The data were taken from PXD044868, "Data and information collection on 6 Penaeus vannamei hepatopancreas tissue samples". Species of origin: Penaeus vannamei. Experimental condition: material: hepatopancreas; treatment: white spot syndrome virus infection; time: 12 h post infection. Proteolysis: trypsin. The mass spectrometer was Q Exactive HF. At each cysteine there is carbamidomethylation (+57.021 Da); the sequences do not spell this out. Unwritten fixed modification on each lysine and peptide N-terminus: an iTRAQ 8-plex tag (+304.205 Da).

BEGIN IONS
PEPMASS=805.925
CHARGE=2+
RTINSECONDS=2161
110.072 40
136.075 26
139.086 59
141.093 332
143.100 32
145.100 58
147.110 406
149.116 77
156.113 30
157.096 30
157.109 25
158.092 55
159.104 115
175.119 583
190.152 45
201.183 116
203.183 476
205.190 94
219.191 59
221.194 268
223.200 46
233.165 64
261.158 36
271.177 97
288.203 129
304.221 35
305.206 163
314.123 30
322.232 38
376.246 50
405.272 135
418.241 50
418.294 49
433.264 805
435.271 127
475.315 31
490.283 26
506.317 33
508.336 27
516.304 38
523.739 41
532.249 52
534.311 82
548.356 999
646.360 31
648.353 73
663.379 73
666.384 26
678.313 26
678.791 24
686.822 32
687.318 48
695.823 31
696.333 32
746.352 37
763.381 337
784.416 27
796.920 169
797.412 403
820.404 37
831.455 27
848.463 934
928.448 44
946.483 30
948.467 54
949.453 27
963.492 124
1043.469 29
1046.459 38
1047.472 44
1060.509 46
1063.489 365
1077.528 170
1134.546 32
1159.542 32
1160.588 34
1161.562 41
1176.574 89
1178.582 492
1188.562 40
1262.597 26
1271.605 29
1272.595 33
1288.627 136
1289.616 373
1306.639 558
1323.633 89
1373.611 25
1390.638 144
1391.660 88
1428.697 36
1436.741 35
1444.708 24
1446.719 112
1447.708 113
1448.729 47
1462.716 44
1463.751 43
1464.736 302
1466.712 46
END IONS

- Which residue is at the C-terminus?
  R, that is, arginine.

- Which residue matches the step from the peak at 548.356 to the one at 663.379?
  The distance between the peaks is 115.023, which fits the residue mass of aspartate (D), 115.027.

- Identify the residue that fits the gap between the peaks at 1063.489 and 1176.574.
  The residue matching the gap of 113.085 is leucine or isoleucine (L/I), residue mass 113.084.

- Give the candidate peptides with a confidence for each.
  QTNDGQDLFIR [high, 99%]

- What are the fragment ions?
  y1-H2O+: 157.109
y1-NH3+: 158.092
y1+: 175.119
int LF-CO: 233.165
int LF: 261.158
y2-NH3+: 271.177
y2+: 288.203
a1+: 405.272
y3-NH3+: 418.241
b1+: 433.264
y3+: 435.271
a2+: 506.317
b2-H2O+: 516.304
b2+: 534.311
y4+: 548.356
y5-NH3+: 646.360
b3+: 648.353
y5+: 663.379
b4-NH3+: 746.352
b4+: 763.381
p-H2O++: 796.920
p-NH3++: 797.412
b5+: 820.404
y7+: 848.463
b6+: 948.467
y8+: 963.492
b7-NH3+: 1046.459
b7-NH3+ isotope: 1047.472
y9-NH3+: 1060.509
b7+: 1063.489
y9+: 1077.528
b8-NH3+: 1159.542
y10-H2O+: 1160.588
y10-NH3+: 1161.562
b8+: 1176.574
y10+: 1178.582
b9-NH3+: 1306.639
b9+: 1323.633
b10+: 1436.741